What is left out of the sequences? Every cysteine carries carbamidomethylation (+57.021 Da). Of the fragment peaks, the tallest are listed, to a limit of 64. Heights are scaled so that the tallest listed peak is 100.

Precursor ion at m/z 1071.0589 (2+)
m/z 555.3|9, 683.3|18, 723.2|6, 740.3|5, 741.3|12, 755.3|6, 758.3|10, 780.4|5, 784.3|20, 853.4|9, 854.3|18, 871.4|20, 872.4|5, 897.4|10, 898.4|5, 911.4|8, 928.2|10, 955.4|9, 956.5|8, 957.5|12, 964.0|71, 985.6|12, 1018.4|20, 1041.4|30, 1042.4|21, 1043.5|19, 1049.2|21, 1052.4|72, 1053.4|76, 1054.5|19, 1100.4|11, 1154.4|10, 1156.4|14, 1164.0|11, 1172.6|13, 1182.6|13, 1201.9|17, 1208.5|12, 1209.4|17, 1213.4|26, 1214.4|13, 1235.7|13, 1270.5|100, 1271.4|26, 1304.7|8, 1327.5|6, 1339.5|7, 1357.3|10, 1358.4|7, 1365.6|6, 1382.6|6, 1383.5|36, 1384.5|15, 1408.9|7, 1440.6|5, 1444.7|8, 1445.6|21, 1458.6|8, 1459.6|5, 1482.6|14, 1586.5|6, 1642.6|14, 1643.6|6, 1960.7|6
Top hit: GITNLCVIGGDGSLTGANLFR[Label:13C(6)] - tentative, 50% / GITNLCVIGGDGSLTGANIFR[Label:13C(6)] - tentative, 50%
Measured neutral mass: 2140.103 Da
Ions assigned (top candidate): 555.3 = y4; 683.3 = y6 +GA; 784.3 = y7 +T; 897.4 = y8 +L; 1041.4 = y10 +GS; 1156.4 = y11 +D; 1213.4 = y12 +G; 1270.5 = y13 +G; 1383.5 = y14 +I; 1482.6 = y15 +V; 1642.6 = y16 +C; 758.3 = b7; 871.4 = b8 +I; 928.2 = b9 +G; 1100.4 = b11 +GD; 1357.3 = b14 +GSL; 1458.6 = b15 +T; 1586.5 = b17 +GA; 1960.7 = b20 +NLF; 1365.6 = y14-H2O; 740.3 = b7-H2O; 741.3 = b7-NH3; 853.4 = b8-H2O; 854.3 = b8-NH3; 911.4 = b9-NH3; 1339.5 = b14-H2O; 1440.6 = b15-H2O; 872.4 = b8+i; 898.4 = y8+i; 1042.4 = y10+i; 1214.4 = y12+i; 1271.4 = y13+i; 1358.4 = b14+i; 1384.5 = y14+i; 1459.6 = b15+i; 1643.6 = y16+i

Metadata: The specimen is from Homo sapiens. Digestion: trypsin. Instrument of acquisition: LTQ Orbitrap Velos. Fragment m/z values are accurate only to about 0.5.